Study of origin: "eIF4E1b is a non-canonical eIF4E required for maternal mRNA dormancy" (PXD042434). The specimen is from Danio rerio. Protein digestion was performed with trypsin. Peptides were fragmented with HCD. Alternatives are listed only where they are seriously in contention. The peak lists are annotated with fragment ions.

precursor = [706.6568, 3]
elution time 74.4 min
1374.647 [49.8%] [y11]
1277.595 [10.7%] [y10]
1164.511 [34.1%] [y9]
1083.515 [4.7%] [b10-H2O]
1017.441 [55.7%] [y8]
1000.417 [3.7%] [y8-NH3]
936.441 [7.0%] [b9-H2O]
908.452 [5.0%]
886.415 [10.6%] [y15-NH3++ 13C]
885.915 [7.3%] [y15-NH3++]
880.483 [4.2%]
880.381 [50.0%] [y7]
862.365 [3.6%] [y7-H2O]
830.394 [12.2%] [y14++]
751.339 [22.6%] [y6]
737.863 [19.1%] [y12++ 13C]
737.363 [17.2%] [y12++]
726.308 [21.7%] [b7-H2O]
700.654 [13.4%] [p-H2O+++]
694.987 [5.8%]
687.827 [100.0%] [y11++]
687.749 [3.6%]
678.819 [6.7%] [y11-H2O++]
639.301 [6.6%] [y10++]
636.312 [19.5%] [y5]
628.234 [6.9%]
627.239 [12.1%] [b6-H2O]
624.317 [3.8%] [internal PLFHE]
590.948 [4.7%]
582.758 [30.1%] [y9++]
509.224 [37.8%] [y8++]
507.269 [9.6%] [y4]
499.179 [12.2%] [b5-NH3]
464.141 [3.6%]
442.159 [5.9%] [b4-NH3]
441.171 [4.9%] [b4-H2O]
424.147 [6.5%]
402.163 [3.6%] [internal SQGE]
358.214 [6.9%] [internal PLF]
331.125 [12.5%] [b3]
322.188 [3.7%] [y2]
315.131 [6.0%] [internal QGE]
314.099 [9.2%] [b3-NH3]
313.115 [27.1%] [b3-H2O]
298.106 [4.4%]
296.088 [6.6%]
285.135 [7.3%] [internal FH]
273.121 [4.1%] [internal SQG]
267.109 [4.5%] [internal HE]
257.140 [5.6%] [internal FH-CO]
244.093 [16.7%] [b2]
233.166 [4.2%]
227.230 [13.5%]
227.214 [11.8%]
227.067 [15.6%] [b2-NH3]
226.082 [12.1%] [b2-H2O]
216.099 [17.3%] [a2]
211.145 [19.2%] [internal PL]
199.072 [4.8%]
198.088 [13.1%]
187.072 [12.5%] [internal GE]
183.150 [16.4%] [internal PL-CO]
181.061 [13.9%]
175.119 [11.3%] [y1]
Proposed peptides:
1. QDSQGEVPLFHEDENAFR | 99%
Modifications: none; Elemental formula: C91H132N26O33; Theoretical neutral mass: 2116.9450 Da; Intensity explained: 88%; Bond coverage: 14 of 17; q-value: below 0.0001; Source protein: Golgi apparatus membrane protein TVP23 homolog (zgc:112148, Q561U5); Position in protein: 4-21; Taxon: Danio rerio